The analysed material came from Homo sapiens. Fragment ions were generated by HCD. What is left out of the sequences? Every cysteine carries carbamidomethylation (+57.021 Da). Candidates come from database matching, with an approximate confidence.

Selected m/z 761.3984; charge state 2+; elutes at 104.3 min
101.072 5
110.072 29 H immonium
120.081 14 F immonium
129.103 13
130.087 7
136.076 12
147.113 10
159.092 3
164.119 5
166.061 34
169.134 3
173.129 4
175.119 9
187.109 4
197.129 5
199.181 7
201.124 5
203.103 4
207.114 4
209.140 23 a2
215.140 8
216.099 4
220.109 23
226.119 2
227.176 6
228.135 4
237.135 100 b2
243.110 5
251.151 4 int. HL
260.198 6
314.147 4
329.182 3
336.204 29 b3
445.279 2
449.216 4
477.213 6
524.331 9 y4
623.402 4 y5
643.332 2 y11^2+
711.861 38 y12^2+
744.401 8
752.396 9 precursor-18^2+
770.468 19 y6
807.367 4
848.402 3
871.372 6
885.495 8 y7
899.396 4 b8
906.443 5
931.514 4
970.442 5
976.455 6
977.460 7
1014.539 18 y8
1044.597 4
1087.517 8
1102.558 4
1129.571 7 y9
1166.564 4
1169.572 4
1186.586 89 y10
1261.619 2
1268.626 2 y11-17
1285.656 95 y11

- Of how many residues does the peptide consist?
  Residue count: 13.

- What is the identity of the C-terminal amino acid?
  V = valine.

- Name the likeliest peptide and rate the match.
  VHVGDEDFVHLRV, firm, 99%

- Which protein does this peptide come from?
  Cystatin-B (CSTB, P04080), residues 57 to 69.

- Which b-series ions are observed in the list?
  b2, b3 and b8.